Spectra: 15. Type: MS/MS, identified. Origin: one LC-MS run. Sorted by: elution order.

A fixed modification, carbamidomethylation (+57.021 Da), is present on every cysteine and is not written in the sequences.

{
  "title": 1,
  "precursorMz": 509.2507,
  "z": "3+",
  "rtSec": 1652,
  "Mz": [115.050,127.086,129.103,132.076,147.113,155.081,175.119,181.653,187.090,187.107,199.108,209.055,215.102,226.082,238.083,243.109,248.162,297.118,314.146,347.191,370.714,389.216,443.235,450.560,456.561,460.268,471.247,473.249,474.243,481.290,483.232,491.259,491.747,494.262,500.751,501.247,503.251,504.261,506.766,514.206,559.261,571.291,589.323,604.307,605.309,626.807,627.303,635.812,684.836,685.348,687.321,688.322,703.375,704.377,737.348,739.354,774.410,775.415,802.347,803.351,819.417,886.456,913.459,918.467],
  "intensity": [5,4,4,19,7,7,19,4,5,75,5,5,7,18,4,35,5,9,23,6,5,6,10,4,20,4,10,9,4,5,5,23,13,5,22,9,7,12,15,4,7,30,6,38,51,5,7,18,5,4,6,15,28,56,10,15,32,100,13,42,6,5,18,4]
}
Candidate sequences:
* TGPEEASNPGSARPR (0.90)
PTMs: none; Molecular formula: C61H100N22O24; Bond coverage: 7 of 14; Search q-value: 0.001; Protein's organism: Mycobacterium tuberculosis; Measured neutral mass: 1524.730 Da
Assigned peaks: 175.119 = y1; 370.714 = y7 2+; 456.561 = y13 3+; 471.247 = y9 2+; 503.251 = parent-H2O 3+; 506.766 = y10 2+; 514.206 = b5; 571.291 = y11 2+; 626.807 = y12-H2O 2+; 627.303 = y12-NH3 2+; 635.812 = y12 2+
Probably co-isolated: NQAVTNVDR, 2+, precursor 508.76. Ions: 243.109 = b2; 314.146 = b3; 389.216 = y3; 604.307 = y5; 703.375 = y6; 774.410 = y7

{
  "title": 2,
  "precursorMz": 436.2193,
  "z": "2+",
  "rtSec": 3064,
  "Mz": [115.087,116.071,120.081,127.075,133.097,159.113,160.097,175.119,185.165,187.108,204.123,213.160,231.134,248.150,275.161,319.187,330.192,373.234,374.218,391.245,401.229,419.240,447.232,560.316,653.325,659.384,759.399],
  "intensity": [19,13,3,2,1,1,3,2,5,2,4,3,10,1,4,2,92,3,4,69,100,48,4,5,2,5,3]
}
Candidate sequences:
* FASIYDR (0.90)
PTMs: none; Molecular formula: C40H58N10O12; Bond coverage: 2 of 6; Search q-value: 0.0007; Protein's organism: Mycobacterium tuberculosis; Measured neutral mass: 870.424 Da
Assigned peaks: 120.081 = imm. F; 175.119 = y1; 653.325 = y5

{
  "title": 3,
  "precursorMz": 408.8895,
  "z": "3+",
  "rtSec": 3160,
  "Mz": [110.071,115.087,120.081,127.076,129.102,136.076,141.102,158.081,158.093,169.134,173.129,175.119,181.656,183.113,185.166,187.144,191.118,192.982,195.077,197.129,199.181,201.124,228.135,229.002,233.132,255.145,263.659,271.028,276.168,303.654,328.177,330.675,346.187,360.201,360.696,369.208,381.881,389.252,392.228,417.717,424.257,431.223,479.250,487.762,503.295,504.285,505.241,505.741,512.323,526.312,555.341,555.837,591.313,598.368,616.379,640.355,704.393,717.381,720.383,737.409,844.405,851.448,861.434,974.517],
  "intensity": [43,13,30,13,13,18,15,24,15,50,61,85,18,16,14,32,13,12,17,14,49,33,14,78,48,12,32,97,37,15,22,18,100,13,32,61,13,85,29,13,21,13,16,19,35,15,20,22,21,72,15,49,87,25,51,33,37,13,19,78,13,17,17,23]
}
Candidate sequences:
* M(ox)LLNPNHLTR (0.99)
PTMs: oxidation on M1; Molecular formula: C52H89N17O15S; Bond coverage: 7 of 9; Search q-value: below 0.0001; Protein's organism: Mycobacterium tuberculosis; Measured neutral mass: 1223.647 Da
Assigned peaks: 110.071 = imm. H; 158.093 = y1-NH3; 175.119 = y1; 197.129 = b2-CH4SO; 233.132 = a2; 255.145 = y4-NH3 2+; 263.659 = y4 2+; 276.168 = y2; 360.201 = y6-H2O 2+; 360.696 = y6-NH3 2+; 369.208 = y6 2+; 389.252 = y3; 417.717 = y7-NH3 2+; 424.257 = b4-CH4SO; 526.312 = y4; 640.355 = y5; 720.383 = y6-NH3; 737.409 = y6; 851.448 = y7

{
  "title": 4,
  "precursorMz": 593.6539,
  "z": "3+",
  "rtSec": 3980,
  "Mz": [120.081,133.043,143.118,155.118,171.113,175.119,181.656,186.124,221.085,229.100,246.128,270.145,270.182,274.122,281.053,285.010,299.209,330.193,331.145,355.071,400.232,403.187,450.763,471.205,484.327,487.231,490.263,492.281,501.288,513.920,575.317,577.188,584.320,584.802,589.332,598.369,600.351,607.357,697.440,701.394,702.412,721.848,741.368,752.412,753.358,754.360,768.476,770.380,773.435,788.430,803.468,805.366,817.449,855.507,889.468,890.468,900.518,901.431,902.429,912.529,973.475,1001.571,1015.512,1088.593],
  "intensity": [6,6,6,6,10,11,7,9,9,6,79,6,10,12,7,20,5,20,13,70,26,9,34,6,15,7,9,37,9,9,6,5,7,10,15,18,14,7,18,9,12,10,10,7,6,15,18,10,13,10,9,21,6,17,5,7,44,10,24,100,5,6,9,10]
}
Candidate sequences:
* KGLPPNPDATSTSLPGAR (0.90)
PTMs: none; Molecular formula: C76H127N23O26; Bond coverage: 9 of 17; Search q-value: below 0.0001; Protein's organism: Mycobacterium tuberculosis; Measured neutral mass: 1777.940 Da
Assigned peaks: 175.119 = y1; 186.124 = b2; 299.209 = b3; 400.232 = y4; 600.351 = y6; 607.357 = b6; 701.394 = y7; 788.430 = y8; 889.468 = y9; 890.468 = b9
Probably co-isolated: CLGSAVNPVLR, 2+, precursor 593.32. Ions: 274.122 = b2; 331.145 = b3; 484.327 = y4; 598.369 = y5; 697.440 = y6; 768.476 = y7; 855.507 = y8; 912.529 = y9

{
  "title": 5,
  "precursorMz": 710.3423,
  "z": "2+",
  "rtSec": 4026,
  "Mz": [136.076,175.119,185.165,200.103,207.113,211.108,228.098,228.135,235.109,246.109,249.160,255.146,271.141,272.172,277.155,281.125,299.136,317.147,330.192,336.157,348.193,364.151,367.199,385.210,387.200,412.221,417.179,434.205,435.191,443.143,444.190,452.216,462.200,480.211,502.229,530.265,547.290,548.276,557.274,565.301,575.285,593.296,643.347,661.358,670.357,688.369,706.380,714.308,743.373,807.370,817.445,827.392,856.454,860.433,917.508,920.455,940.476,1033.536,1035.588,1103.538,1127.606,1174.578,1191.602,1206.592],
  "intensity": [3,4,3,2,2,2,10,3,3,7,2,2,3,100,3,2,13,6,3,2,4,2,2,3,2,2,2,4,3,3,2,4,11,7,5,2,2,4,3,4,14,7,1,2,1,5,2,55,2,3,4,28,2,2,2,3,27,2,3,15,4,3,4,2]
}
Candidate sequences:
* SGTAYLLPDDDPR (0.99)
PTMs: none; Molecular formula: C61H94N16O23; Bond coverage: 9 of 12; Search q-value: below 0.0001; Protein's organism: Mycobacterium tuberculosis; Measured neutral mass: 1418.670 Da
Assigned peaks: 136.076 = imm. Y; 175.119 = y1; 207.113 = int. AY-CO; 228.098 = b3-H2O; 235.109 = int. AY; 246.109 = b3; 249.160 = int. YL-CO; 255.146 = y2-NH3; 272.172 = y2; 277.155 = int. YL; 299.136 = b4-H2O; 317.147 = b4; 336.157 = int. TAY; 348.193 = int. AYL; 387.200 = y3; 443.143 = int. PDDD; 452.216 = a5; 462.200 = b5-H2O; 480.211 = b5; 502.229 = y4; 565.301 = a6; 575.285 = b6-H2O; 593.296 = b6; 688.369 = b7-H2O; 706.380 = b7; 714.308 = y6; 827.392 = y7; 940.476 = y8; 1103.538 = y9; 1174.578 = y10

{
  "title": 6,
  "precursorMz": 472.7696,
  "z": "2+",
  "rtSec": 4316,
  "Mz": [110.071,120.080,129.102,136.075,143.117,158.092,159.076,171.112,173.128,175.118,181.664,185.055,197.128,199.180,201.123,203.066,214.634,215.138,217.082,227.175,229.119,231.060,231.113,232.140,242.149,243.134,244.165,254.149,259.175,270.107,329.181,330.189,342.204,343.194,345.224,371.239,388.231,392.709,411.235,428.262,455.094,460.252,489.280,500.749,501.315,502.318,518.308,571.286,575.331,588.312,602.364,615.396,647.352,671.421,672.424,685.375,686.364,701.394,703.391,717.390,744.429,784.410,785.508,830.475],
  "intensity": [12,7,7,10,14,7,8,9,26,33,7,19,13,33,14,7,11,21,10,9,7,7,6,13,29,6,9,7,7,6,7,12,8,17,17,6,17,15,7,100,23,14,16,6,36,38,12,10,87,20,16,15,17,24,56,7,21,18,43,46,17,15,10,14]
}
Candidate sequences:
* ELLQDLGR as its M+1 isotope (0.85)
PTMs: none; Molecular formula: C40H70N12O14; Bond coverage: 6 of 7; Measured neutral mass: 943.525 Da (M+1 peak)
Assigned peaks: 158.092 = y1-NH3; 175.118 = y1; 215.138 = a2; 232.140 = y2; 243.134 = b2; 345.224 = y3; 460.252 = y4; 571.286 = y5-NH3; 588.312 = y5; 701.394 = y6
Probably co-isolated: ASLGIIAAAR, 2+, precursor 471.79. Ions: 159.076 = b2; 329.181 = b4; 388.231 = y4; 501.315 = y5; 671.421 = y7

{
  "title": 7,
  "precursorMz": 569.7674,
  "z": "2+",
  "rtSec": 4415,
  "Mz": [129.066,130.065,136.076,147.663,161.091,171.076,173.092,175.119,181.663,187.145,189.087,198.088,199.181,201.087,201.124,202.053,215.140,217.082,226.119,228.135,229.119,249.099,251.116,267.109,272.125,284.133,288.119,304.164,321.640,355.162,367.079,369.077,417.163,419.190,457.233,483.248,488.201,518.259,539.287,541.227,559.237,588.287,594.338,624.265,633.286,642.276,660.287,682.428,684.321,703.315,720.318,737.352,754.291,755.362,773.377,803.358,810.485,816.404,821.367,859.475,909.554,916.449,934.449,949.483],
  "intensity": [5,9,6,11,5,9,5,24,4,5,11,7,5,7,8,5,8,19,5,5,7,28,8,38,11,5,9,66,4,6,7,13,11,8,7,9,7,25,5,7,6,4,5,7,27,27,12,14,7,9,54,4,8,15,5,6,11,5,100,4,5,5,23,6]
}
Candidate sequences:
* (pyro)-QNPLDEFHR (0.90)
PTMs: cyclisation to pyroglutamate on the N-terminus; Molecular formula: C50H71N15O16; Bond coverage: 5 of 8; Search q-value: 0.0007; Protein's organism: Mycobacterium tuberculosis; Measured neutral mass: 1137.520 Da
Assigned peaks: 175.119 = y1; 198.088 = a2; 419.190 = b4-NH3; 457.233 = y7 2+; 588.287 = y4; 703.315 = y5; 816.404 = y6
Probably co-isolated: TDAEAATLITSDVDER, 3+, precursor 569.61. Ions: 217.082 = b2; 288.119 = b3; 304.164 = y2; 417.163 = b4; 488.201 = b5; 518.259 = y4; 559.237 = b6; 633.286 = y5; 660.287 = b7; 720.318 = y6; 821.367 = y7; 934.449 = y8

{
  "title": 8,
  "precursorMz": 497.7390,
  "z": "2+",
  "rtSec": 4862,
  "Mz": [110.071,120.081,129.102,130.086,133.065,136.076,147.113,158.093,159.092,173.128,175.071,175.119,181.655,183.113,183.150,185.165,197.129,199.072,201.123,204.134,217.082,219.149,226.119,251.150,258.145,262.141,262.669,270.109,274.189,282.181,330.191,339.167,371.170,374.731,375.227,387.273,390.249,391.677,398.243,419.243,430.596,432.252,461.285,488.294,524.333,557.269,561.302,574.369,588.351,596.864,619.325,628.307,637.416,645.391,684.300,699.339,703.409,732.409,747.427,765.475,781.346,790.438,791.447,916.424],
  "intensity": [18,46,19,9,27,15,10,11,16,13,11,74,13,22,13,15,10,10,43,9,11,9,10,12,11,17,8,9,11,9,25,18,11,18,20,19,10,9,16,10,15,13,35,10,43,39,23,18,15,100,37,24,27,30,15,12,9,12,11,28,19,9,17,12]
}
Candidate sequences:
* M(ox)DLAEMLR (0.90)
PTMs: oxidation on M1; Molecular formula: C40H71N11O14S2; Bond coverage: 4 of 7; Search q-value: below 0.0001; Protein's organism: Mycobacterium tuberculosis; Measured neutral mass: 993.463 Da
Assigned peaks: 158.093 = y1-NH3; 175.119 = y1; 199.072 = b2-CH4SO; 419.243 = y3; 619.325 = y5; 732.409 = y6
Probably co-isolated: RDGIDAASEIASKR, 3+, precursor 496.93. Ions: 461.285 = y4; 557.269 = b5; 574.369 = y5; 628.307 = b6; 699.339 = b7; 703.409 = y6; 790.438 = y7

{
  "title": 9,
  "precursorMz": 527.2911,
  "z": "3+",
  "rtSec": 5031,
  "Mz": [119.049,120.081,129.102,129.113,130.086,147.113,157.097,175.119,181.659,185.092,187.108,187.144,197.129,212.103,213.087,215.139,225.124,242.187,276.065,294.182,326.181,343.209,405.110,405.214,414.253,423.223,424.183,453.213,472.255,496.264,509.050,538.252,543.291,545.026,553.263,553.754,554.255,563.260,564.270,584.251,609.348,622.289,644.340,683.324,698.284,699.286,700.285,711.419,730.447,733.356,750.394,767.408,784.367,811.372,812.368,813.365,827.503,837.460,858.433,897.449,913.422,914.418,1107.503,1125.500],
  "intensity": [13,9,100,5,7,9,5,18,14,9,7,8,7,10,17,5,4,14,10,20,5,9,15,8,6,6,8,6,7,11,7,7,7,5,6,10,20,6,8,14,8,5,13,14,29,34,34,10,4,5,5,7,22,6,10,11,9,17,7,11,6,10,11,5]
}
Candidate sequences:
* RPQNLLDVTAEPAR (0.90)
PTMs: none; Molecular formula: C67H114N22O22; Bond coverage: 9 of 13; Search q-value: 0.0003; Protein's organism: Mycobacterium tuberculosis; Measured neutral mass: 1578.851 Da
Assigned peaks: 129.113 = a1; 175.119 = y1; 326.181 = y3-NH3; 343.209 = y3; 472.255 = y4; 496.264 = b4; 543.291 = y5; 609.348 = b5; 644.340 = y6; 837.460 = b7; 858.433 = y8
Probably co-isolated: GVLTVMYDR, 2+, precursor 527.27. Ions: 157.097 = b2; 453.213 = y3; 584.251 = y4; 683.324 = y5; 784.367 = y6; 897.449 = y7

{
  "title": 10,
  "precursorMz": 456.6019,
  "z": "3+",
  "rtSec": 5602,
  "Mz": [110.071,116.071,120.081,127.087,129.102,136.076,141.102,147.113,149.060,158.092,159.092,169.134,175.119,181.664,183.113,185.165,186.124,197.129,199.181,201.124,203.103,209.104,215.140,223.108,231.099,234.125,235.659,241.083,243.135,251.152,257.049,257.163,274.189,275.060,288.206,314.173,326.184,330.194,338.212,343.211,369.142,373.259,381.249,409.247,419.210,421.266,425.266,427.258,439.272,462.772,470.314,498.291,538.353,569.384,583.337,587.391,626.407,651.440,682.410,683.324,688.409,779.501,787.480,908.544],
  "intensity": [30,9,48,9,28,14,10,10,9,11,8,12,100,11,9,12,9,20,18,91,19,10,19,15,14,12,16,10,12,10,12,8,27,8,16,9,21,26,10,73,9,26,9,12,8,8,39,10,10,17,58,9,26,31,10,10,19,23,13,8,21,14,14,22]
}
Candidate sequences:
* EALIESGVLIPAR (0.90)
PTMs: none; Molecular formula: C61H106N16O19; Bond coverage: 5 of 12; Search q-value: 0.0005; Protein's organism: Mycobacterium tuberculosis; Measured neutral mass: 1366.784 Da
Assigned peaks: 158.092 = y1-NH3; 175.119 = y1; 314.173 = b3; 326.184 = y3-NH3; 343.211 = y3; 409.247 = b4-H2O; 427.258 = b4; 439.272 = y4-NH3; 569.384 = y5

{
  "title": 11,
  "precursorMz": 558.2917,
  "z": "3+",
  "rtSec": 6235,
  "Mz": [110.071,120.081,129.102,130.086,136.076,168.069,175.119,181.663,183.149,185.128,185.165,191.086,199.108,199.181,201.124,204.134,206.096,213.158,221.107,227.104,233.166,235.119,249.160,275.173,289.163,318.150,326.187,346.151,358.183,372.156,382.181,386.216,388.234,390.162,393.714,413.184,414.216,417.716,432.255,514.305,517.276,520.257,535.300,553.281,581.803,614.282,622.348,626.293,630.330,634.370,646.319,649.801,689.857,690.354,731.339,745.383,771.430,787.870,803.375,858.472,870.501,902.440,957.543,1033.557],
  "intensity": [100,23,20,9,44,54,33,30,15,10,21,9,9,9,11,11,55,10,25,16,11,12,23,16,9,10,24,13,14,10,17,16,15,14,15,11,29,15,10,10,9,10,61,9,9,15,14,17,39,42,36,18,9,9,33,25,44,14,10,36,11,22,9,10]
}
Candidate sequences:
* YIHPEYVHVFVGGR (0.99)
PTMs: none; Molecular formula: C80H113N21O19; Bond coverage: 10 of 13; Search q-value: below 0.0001; Protein's organism: Mycobacterium tuberculosis; Measured neutral mass: 1671.853 Da
Assigned peaks: 110.071 = imm. H; 120.081 = imm. F; 136.076 = imm. Y; 175.119 = y1; 199.108 = int. PE-CO; 227.104 = int. PE; 235.119 = int. HP; 249.160 = a2; 289.163 = y3; 386.216 = y7 2+; 388.234 = y4; 414.216 = b3; 517.276 = y9 2+; 520.257 = b8 2+; 535.300 = y5; 581.803 = y10 2+; 626.293 = int. PEYVH; 630.330 = y11 2+; 634.370 = y6; 689.857 = y12-H2O 2+; 690.354 = y12-NH3 2+; 771.430 = y7; 803.375 = b6; 870.501 = y8; 902.440 = b7; 1033.557 = y9
Probably co-isolated: M(ox)AVLFHVLVGAQDAGK, 3+, precursor 557.97. Ions: 204.134 = y2; 275.173 = y3; 318.150 = b3; 646.319 = y7; 745.383 = y8; 858.472 = y9; 957.543 = y10

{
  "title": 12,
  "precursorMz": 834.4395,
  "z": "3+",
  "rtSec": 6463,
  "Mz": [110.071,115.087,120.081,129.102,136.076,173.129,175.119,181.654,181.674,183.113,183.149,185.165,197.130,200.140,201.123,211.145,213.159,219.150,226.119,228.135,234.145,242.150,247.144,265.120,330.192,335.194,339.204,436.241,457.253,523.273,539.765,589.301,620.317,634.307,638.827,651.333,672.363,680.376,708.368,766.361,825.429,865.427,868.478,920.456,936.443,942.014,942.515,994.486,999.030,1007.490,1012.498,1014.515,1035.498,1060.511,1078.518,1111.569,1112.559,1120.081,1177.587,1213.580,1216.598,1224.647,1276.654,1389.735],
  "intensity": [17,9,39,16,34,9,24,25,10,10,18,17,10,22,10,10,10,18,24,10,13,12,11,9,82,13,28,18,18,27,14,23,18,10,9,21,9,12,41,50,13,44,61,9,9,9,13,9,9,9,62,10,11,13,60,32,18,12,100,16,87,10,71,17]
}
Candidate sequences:
* AAVSELHPDSAVVLVFVDQSTTSK as its M+1 isotope (0.90)
PTMs: none; Molecular formula: C110H178N28O38; Bond coverage: 16 of 23; Measured neutral mass: 2500.297 Da (M+1 peak)
Assigned peaks: 110.071 = imm. H; 115.087 = a2; 120.081 = imm. F; 129.102 = y1-H2O; 185.165 = int. VL-CO; 213.159 = int. VL; 219.150 = int. VF-CO; 234.145 = y2; 242.150 = b3; 247.144 = int. VF; 335.194 = y3; 436.241 = y4; 523.273 = y5; 539.765 = b11 2+; 589.301 = b12 2+; 634.307 = y6-NH3; 638.827 = b13 2+; 651.333 = y6; 680.376 = a7; 708.368 = b7; 766.361 = y7; 865.427 = y8; 920.456 = b9; 994.486 = y9-H2O; 1007.490 = b10; 1012.498 = y9; 1060.511 = b11-H2O; 1078.518 = b11; 1111.569 = y10; 1177.587 = b12; 1224.647 = y11; 1276.654 = b13; 1389.735 = b14

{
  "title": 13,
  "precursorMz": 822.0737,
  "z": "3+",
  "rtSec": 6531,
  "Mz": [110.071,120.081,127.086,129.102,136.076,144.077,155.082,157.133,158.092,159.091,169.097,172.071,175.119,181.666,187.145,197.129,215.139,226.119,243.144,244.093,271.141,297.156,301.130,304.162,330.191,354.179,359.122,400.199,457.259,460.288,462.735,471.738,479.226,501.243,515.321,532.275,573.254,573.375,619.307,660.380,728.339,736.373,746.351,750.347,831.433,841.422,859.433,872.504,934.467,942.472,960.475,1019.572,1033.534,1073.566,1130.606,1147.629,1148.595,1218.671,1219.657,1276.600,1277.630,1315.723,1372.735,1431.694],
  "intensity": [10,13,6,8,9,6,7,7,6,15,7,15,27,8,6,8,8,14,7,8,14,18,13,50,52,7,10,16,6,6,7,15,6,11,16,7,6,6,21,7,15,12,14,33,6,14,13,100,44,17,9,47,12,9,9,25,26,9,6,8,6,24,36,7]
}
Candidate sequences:
* YHVTSGTITLDGADVLAMSIDER (0.99)
PTMs: none; Molecular formula: C105H170N28O38S; Bond coverage: 14 of 22; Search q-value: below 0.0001; Protein's organism: Mycobacterium tuberculosis; Measured neutral mass: 2463.199 Da
Assigned peaks: 110.071 = imm. H; 136.076 = imm. Y; 158.092 = y1-NH3; 175.119 = y1; 244.093 = int. DGA; 301.130 = b2; 304.162 = y2; 359.122 = int. DGAD; 400.199 = b3; 471.738 = b9-H2O 2+; 501.243 = b4; 532.275 = y4; 619.307 = y5; 728.339 = b7-H2O; 746.351 = b7; 750.347 = y6; 831.433 = a8; 841.422 = b8-H2O; 859.433 = b8; 934.467 = y8; 942.472 = b9-H2O; 960.475 = b9; 1033.534 = y9; 1073.566 = b10; 1431.694 = b14
Probably co-isolated: NGVGPAQFPAMLTALR, 2+, precursor 821.94. Ions: 172.071 = b2; 271.141 = b3; 460.288 = y4; 573.375 = y5; 872.504 = y8; 1019.572 = y9; 1147.629 = y10; 1218.671 = y11; 1315.723 = y12; 1372.735 = y13

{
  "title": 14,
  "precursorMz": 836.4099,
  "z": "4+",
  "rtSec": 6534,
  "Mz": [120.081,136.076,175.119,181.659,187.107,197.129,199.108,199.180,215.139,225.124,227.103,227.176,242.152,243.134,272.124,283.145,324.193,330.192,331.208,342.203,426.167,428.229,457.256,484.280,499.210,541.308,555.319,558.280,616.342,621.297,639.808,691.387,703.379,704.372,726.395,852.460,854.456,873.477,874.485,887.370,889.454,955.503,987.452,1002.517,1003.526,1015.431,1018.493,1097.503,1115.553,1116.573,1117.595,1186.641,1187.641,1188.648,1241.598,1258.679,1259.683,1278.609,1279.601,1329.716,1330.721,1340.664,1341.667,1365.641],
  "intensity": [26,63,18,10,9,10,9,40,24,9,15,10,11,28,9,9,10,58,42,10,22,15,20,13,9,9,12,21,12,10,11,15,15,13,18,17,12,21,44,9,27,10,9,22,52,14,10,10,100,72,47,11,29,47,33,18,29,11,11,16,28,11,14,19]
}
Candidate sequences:
* LIQAGHAYTGGGDVYFDVLSYPEYGQLSGHK (0.90)
PTMs: none; Molecular formula: C153H220N38O47; Bond coverage: 14 of 30; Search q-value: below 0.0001; Protein's organism: Mycobacterium tuberculosis; Measured neutral mass: 3341.610 Da
Assigned peaks: 120.081 = imm. F; 136.076 = imm. Y; 199.180 = a2; 227.176 = b2; 272.124 = int. GDV; 426.167 = int. YFD; 428.229 = y4; 541.308 = y5; 558.280 = y10 2+; 621.297 = b13 2+; 639.808 = y11 2+; 691.387 = b7; 726.395 = y7; 854.456 = b8; 889.454 = y8; 955.503 = b9; 1018.493 = y9; 1115.553 = y10; 1241.598 = b13; 1278.609 = y11; 1279.601 = y11 isotope; 1340.664 = b14; 1341.667 = b14 isotope; 1365.641 = y12
Probably co-isolated: ELVAAAIEGLSGIDGVR, 2+, precursor 835.46. Ions: 175.119 = y1; 243.134 = b2; 331.208 = y3; 342.203 = b3; 484.280 = b5; 555.319 = b6; 616.342 = y6; 703.379 = y7; 873.477 = y9; 1186.641 = y12

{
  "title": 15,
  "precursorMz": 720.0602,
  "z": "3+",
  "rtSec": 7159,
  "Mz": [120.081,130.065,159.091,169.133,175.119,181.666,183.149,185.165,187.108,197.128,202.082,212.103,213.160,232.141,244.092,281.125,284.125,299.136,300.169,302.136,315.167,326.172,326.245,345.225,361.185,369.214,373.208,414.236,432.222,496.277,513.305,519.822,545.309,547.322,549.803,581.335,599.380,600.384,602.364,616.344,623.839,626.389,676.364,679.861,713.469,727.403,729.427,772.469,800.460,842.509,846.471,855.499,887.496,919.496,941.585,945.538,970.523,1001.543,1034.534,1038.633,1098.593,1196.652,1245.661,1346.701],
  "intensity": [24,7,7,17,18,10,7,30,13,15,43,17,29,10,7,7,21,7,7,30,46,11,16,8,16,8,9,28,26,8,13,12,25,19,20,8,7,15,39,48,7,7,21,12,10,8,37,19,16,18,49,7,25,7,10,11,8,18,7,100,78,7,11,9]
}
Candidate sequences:
* SNLVVLWTFPNSALAIAGER (0.99)
PTMs: none; Molecular formula: C99H156N26O28; Bond coverage: 17 of 19; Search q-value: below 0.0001; Protein's organism: Mycobacterium tuberculosis; Measured neutral mass: 2157.159 Da
Assigned peaks: 120.081 = imm. F; 159.091 = imm. W; 175.119 = y1; 185.165 = int. LV-CO; 202.082 = b2; 212.103 = int. PN; 213.160 = int. LV; 281.125 = int. PNS-H2O; 299.136 = int. PNS; 300.169 = int. LW; 315.167 = b3; 361.185 = y3; 414.236 = b4; 432.222 = y4; 496.277 = b5-NH3; 513.305 = b5; 545.309 = y5; 549.803 = y11 2+; 616.344 = y6; 626.389 = b6; 729.427 = y7; 800.460 = y8; 887.496 = y9; 1001.543 = y10; 1098.593 = y11; 1245.661 = y12; 1346.701 = y13

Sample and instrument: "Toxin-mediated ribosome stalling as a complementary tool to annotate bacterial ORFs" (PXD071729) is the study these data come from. This sample is of Mycobacterium tuberculosis H37Rv origin. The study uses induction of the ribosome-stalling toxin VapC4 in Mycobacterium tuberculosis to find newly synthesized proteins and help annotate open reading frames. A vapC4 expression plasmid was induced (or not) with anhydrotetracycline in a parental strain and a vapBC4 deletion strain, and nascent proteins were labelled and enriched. Digestion enzyme: trypsin. Recorded on Orbitrap Eclipse.